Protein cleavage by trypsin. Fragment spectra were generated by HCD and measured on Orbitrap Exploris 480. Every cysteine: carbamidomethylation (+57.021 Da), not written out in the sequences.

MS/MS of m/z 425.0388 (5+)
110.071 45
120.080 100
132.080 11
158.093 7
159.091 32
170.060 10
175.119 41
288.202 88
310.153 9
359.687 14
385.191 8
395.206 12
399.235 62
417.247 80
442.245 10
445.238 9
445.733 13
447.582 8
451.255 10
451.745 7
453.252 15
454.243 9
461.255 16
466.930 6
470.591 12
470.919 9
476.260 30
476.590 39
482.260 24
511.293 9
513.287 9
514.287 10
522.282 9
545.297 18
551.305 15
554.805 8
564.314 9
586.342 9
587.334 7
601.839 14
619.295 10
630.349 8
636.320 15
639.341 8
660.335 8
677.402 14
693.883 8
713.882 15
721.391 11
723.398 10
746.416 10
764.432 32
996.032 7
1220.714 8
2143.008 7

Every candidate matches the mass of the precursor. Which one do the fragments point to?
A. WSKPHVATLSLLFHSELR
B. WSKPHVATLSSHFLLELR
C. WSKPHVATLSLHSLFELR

C: WSKPHVATLSLHSLFELR.

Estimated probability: 99%
Assignments:
- y1, 175.119
- y2, 288.202
- y3, 417.247
- y4, 564.314
- y5, 677.402
- y6, 764.432
- y7²⁺, 451.255
- y9²⁺, 551.305
- y12²⁺, 693.883
- b5, 636.320
- b8²⁺, 454.243
- b12³⁺, 453.252
- b13³⁺, 482.260
- y1-NH3, 158.093
- y3-H2O, 399.235
- y6-H2O, 746.416
- y7-H2O²⁺, 442.245
- b3-NH3, 385.191
- b5-NH3, 619.295
- b5-NH3²⁺, 310.153
- b6-NH3²⁺, 359.687
- b7-NH3²⁺, 395.206
- b8-H2O²⁺, 445.238
- b8-NH3²⁺, 445.733
- b10-H2O²⁺, 545.297
- b11-H2O²⁺, 601.839
- b13-H2O²⁺, 713.882
- imm H, 110.071
- imm F, 120.080
- imm W, 159.091